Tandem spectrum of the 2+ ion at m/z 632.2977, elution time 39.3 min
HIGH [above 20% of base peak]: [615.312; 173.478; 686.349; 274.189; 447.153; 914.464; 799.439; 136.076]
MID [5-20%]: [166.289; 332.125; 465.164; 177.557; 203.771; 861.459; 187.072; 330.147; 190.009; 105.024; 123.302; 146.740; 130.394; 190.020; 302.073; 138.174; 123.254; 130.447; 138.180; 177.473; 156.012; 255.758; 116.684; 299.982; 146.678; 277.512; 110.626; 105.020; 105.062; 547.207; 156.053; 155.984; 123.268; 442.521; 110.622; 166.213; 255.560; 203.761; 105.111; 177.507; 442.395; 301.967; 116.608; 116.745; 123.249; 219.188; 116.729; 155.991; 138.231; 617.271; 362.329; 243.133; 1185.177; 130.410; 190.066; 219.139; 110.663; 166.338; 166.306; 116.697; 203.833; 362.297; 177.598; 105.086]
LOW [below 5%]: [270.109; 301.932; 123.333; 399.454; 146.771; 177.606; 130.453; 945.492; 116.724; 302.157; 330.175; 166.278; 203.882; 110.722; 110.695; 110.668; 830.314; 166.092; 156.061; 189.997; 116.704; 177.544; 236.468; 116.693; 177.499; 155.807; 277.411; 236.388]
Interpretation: EGYDLAPEDVR
Match probability: 0.99
Mods: none; Calculated mass: 1262.5779 Da; Precursor mass error: +2.3 ppm; Matched intensity: 42%; Bond coverage: 6 of 10; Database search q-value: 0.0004; Source protein: AMP-binding enzyme family protein (DVU_3065, Q726P1); Protein's organism: Nitratidesulfovibrio vulgaris; Order not fixed by the main ion series: E1-G2, P7-D9, V10-R11
Peak labels: {"y5": 615.312, "y6": 686.349, "y2": 274.189, "b4-H2O": 447.153, "y8": 914.464, "y7": 799.439, "Imm-Y": 136.076, "b3-H2O": 332.125, "b4": 465.164, "b2": 187.072}

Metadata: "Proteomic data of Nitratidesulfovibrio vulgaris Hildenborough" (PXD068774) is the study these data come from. The sample was taken from Nitratidesulfovibrio vulgaris str. Hildenborough. Experimental condition: strain: Hildenborough DSM 644; material: whole cell pellet; treatment: no sulfamethoxazole; dose: 0 µM; medium: hydrogen, acetate, sulfate; time: day 31, late stationary phase; extract: tryptic digest of crude extract. Digestion: trypsin. Spectra were acquired by HCD fragmentation; the instrument was Orbitrap Fusion.